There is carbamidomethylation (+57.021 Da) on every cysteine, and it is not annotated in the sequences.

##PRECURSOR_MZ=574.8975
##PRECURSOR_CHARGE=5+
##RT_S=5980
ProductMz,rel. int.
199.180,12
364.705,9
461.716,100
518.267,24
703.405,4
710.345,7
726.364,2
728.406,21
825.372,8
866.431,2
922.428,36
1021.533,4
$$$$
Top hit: HLDLPHDKVNIHGGACALGHPIGASGAR
Conf.: 0.60
Observed mass: 2869.451 Da
Labelled peaks: y6 at 518.267; y8 at 728.406; y8(2+) at 364.705; y16(2+) at 726.364

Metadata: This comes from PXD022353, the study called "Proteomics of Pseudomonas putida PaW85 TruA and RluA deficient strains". The material is from Pseudomonas putida KT2440. The sample: strain: PaW85 (KT2440 isogenic); material: whole cells; genotype: wild type; medium: M9 glucose + casamino acids; time: mid-log phase. The proteins had been digested by trypsin. Recorded on LTQ Orbitrap XL.